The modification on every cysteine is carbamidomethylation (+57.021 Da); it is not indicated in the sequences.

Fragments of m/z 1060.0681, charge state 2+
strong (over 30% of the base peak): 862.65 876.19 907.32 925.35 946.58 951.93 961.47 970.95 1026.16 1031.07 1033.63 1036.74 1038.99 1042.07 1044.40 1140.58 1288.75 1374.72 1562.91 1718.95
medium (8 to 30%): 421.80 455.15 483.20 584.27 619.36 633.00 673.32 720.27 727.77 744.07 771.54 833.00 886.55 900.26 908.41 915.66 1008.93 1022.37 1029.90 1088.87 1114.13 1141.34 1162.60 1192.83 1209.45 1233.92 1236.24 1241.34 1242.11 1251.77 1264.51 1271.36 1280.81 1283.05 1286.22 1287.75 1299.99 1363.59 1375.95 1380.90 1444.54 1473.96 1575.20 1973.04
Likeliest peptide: TDIASGTVSFSPGGELQLLVK (prob. 90%)
Mods: none | Molecular formula: C94H155N23O32 | Calculated mass: 2118.1208 Da | Precursor error: +0.4 ppm | Matched intensity: 23% | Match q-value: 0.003 | Source protein: Bulb-type lectin domain-containing protein (KP509_31G047100, A0A8T2QYZ0) | Species: Ceratopteris richardii | Neutral mass: 2118.122 Da | Residues the ladder does not order: T1-D2, I3-A4, S5-T7, S11-V20
Matched peaks:
- 1140.58: y(11)
- 1374.72: y(13)
- 1718.95: y(17)
- 951.93: y(19)(2+)
- 961.47: b(10)-H2O
- 1473.96: y(14)
- 1287.75: y(12)
- 1973.04: b(20)
- 886.55: y(18)-H2O(2+)
- 455.15: y(4)-NH3

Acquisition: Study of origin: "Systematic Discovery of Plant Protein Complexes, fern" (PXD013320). The biological material was derived from Ceratopteris richardii. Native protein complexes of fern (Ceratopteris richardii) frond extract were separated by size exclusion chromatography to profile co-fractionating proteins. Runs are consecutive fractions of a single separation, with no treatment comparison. The sample: run type: fraction series; material: frond extract; extract: native extract, size exclusion chromatography. The digestion used trypsin. For these measurements the instrument was Orbitrap Fusion. Fragment m/z values are accurate only to about 0.5.